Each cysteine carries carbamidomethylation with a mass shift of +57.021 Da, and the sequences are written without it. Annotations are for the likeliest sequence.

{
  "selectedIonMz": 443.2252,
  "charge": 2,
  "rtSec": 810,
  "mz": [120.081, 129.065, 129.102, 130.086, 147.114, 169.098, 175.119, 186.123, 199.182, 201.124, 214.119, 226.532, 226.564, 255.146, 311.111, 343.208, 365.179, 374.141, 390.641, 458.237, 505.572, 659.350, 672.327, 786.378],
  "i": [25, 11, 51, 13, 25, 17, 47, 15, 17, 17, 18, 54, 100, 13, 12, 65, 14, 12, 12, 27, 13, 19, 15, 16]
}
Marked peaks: y1 +R = 175.12; y3 +PA = 343.21; y4 +D = 458.24; y6 +DV = 672.33; y7 +N = 786.38; b2 +VN = 214.12; a2 = 186.12
Hits:
- VNDVDPAR, 98%
Intensity explained: 32%
Bonds covered: 5 of 7
Measured neutral mass: 884.436 Da
Residues whose order the peaks leave open: D3-V4, P6-A7

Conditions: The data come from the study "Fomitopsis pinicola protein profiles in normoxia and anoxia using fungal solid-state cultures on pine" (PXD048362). Sample organism: Fomitopsis pinicola. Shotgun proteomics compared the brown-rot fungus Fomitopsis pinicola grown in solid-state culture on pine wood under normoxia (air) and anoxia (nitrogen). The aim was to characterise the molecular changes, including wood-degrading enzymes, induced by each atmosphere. Digestion of the proteins employed trypsin. For these measurements the instrument was Orbitrap Exploris 480.